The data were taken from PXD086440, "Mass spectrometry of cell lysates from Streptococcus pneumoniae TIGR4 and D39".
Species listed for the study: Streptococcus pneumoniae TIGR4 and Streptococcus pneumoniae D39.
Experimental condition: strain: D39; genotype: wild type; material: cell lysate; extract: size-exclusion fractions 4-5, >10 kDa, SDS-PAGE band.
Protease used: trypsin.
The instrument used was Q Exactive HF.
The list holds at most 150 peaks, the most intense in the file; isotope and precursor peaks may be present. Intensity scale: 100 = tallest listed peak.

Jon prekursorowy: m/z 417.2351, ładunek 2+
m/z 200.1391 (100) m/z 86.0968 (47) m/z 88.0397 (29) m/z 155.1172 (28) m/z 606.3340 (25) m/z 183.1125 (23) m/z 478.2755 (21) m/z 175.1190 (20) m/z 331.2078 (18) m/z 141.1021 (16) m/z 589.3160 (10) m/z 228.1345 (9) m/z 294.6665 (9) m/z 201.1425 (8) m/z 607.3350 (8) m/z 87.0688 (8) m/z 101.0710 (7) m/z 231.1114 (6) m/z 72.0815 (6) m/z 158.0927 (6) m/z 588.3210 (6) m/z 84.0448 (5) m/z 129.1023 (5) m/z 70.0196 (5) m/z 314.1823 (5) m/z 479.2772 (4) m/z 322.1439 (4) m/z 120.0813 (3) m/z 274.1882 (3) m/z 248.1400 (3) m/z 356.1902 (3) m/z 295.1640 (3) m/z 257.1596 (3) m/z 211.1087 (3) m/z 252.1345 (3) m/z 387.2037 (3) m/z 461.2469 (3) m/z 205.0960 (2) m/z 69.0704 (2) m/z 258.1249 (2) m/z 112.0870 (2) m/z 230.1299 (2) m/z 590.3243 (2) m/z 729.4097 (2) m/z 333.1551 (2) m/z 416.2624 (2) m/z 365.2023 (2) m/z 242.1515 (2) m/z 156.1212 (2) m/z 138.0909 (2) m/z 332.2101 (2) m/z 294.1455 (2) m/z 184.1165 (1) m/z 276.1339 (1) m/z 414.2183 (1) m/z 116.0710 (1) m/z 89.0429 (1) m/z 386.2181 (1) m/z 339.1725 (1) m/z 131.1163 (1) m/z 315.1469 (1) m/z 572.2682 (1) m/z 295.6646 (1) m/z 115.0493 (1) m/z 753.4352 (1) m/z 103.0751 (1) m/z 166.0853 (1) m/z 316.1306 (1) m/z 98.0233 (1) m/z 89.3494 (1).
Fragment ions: 175.1190 = y1; 274.1882 = y2; 331.2078 = y3; 478.2755 = y4; 606.3340 = y5; 228.1345 = b2; 356.1902 = b3; 158.0927 = y1-NH3; 257.1596 = y2-NH3; 314.1823 = y3-NH3; 461.2469 = y4-NH3; 589.3160 = y5-NH3; 295.1640 = y5-NH3++; 211.1087 = b2-NH3; 339.1725 = b3-NH3; 200.1391 = a2; 205.0960 = FG internal; 242.1515 = IQ internal; 248.1400 = QF-CO internal; 276.1339 = QF internal; 333.1551 = QFG internal; 72.0815 = imm. V; 84.0448 = imm. Q-NH3; 86.0968 = imm. L/I; 101.0710 = imm. Q; 112.0870 = imm. R-NH3; 120.0813 = imm. F; 201.1425 = a2 iso1; 295.6646 = y5-NH3++ iso1; 332.2101 = y3 iso1; 479.2772 = y4 iso1; 590.3243 = y5-NH3 iso1; 607.3350 = y5 iso1
Shortlist:
#1 NIQFGVR [secure, 99%]
Molecular formula: C37H60N12O10
Calculated monoisotopic mass: 832.4555 Da
Error: +0.1 ppm
Share of listed intensity explained: 65%
Backbone bonds with an ion: 5 of 6
Measured neutral mass: 832.456 Da